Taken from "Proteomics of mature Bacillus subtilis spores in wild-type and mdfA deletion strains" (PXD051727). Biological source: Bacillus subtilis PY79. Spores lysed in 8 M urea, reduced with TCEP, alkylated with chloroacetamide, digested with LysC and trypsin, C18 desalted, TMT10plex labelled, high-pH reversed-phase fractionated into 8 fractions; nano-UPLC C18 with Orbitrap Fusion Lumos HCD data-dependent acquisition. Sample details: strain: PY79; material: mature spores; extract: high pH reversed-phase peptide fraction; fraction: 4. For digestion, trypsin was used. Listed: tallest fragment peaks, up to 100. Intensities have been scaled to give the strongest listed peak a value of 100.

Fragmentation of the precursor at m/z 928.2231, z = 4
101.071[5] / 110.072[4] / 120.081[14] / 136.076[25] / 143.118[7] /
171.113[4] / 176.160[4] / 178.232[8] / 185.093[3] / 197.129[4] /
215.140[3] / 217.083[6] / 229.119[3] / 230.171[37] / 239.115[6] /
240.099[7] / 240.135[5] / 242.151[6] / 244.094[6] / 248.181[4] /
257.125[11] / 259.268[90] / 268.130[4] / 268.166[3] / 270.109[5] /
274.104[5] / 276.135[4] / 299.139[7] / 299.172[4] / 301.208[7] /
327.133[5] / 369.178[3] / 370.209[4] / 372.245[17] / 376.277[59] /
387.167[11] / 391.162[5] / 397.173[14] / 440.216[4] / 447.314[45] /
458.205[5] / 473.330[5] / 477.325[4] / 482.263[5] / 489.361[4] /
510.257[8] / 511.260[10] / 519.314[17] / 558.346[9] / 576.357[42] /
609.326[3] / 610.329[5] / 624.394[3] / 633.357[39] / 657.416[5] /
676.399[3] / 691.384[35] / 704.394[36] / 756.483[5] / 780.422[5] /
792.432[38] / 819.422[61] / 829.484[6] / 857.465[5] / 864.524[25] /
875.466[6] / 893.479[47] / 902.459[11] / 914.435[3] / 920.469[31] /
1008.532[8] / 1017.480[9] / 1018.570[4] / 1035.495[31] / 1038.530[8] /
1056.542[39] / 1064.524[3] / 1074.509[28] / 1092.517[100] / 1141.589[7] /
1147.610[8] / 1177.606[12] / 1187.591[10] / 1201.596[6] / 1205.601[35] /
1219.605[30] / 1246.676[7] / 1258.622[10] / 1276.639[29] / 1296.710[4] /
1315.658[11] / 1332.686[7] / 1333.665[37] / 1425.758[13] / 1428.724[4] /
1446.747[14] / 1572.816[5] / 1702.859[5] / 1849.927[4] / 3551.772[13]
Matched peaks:
mz,ion
376.28,y1 +K(+229.16)
447.31,y2 +A
576.36,y3 +E
691.38,y4 +D
792.43,y5 +T
893.48,y6 +T
1056.54,y7 +Y
1219.61,y8 +Y
1332.69,y9 +L
301.21,b1 +(+229.16)-A
372.25,b2 +A
519.31,b3 +F
633.36,b4 +N
704.39,b5 +A
819.42,b6 +D
920.47,b7 +T
1035.50,b8 +D
1092.52,b9 +G
1205.60,b10 +L
1276.64,b11 +A
1333.67,b12 +G
1446.75,b13 +I
1702.86,b15 +QQ
1849.93,b16 +F
558.35,y3-H2O
875.47,y6-H2O
1038.53,y7-H2O
1201.60,y8-H2O
902.46,b7-H2O
1017.48,b8-H2O
1074.51,b9-H2O
1187.59,b10-H2O
1258.62,b11-H2O
1315.66,b12-H2O
1428.72,b13-H2O
676.40,a5
1064.52,a9
1177.61,a10
143.12,internal-GL-CO
171.11,internal-GL
197.13,internal-TL-H2O
215.14,internal-TL
217.08,internal-DT
242.15,internal-IQ
244.09,internal-AGD
257.13,internal-QQ
274.10,internal-TDG
276.14,internal-QF
299.14,internal-YY-CO
299.17,internal-GIQ
327.13,internal-YY
370.21,internal-IQQ
391.16,internal-FAGD
440.22,internal-LYY
101.07,Imm-Q
120.08,Imm-F
136.08,Imm-Y
230.17,intact tag
Interpretation: (+229.16)-AAFNADTDGLAGIQQFAGDATLLYYTTDEAK(+229.16)
Estimated probability: 0.99
Modifications: a TMT 6/10/11-plex tag on the N-terminus and a TMT 6/10/11-plex tag on K31
Calculated monoisotopic mass: 3708.8565 Da
Precursor error: +1.8 ppm
Intensity explained: 76%
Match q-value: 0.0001
Species: Bacillus subtilis
Precursor neutral mass: 3708.863 Da
Stretches of unproven order: A17-L22